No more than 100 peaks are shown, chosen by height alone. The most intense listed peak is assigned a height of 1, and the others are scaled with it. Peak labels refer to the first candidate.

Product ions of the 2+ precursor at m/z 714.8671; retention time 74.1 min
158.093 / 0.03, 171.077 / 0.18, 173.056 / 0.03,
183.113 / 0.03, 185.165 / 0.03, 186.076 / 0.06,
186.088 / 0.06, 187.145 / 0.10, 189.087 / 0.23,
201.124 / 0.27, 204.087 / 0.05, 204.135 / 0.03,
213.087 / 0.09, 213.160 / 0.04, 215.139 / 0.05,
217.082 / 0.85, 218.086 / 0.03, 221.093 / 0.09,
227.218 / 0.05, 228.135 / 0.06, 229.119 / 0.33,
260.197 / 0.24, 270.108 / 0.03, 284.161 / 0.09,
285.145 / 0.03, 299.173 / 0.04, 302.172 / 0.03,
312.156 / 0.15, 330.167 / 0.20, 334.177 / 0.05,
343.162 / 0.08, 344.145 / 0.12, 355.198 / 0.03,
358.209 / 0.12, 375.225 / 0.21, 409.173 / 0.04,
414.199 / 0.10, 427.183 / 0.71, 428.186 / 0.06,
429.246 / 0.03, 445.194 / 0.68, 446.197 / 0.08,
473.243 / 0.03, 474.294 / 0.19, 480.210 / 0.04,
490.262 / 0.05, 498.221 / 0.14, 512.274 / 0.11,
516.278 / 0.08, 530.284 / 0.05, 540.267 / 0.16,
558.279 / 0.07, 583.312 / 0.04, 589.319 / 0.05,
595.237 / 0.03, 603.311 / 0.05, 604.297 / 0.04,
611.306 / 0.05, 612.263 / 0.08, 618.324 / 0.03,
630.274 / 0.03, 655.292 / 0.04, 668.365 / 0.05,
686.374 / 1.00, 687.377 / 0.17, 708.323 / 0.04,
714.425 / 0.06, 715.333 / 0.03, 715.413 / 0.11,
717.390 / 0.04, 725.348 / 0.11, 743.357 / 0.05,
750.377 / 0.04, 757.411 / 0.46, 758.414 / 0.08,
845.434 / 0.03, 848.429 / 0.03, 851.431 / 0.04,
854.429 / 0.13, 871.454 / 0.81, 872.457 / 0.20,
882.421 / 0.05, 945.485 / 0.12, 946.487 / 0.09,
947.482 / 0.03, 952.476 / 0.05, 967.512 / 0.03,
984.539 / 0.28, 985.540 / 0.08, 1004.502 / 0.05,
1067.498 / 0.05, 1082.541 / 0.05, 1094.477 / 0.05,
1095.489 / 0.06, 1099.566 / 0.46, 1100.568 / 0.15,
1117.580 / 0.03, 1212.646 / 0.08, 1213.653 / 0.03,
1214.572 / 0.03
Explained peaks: y2 260.197, y3 375.225, y4 474.294, y5 589.319, y6 686.374, y7 757.411, y8 871.454, y9 984.539, y10 1099.566, y11 1212.646, b2 217.082, b3 330.167, b4 445.194, b5 558.279, b7 743.357, y6-H2O 668.365, y8-NH3 854.429, y9-NH3 967.512, y10-NH3 1082.541, b3-H2O 312.156, b4-H2O 427.183, b5-H2O 540.267, b6-NH3 655.292, b7-H2O 725.348, a2 189.087, a3 302.172, a5 530.284, int. NA-CO 158.093, int. NA 186.088, int. DI-CO 201.124, int. PD 213.087, int. IN 228.135, int. DI 229.119, int. INA 299.173, int. DIN 343.162, int. DID 344.145, int. DINA 414.199, b2 13C 218.086, b4-H2O 13C 428.186, b4 13C 446.197, y6 13C 687.377, y7 13C 758.414, y8 13C 872.457, y9 13C 985.540, y10 13C 1100.568, y11 13C 1213.653
Leading candidate: TDIDINAPDVDIK - almost certain
Modified residues: none; Monoisotopic mass: 1427.7144 Da; Explained intensity: 76%; Bonds covered: 10 of 12; Taxon: Danio rerio; Neutral mass: 1427.720 Da
Another precursor seems to contribute: LTFDTTFSPNTGK (2+, m/z 714.86): y2 204.135, b2 215.139, y5 516.278, y6 603.311, y7 750.377, y8 851.431, y9 952.476, y10 1067.498, y11 1214.572

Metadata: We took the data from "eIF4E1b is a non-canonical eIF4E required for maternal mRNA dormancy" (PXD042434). Sample organism: Danio rerio. Proteolysis: trypsin. Fragmented by HCD.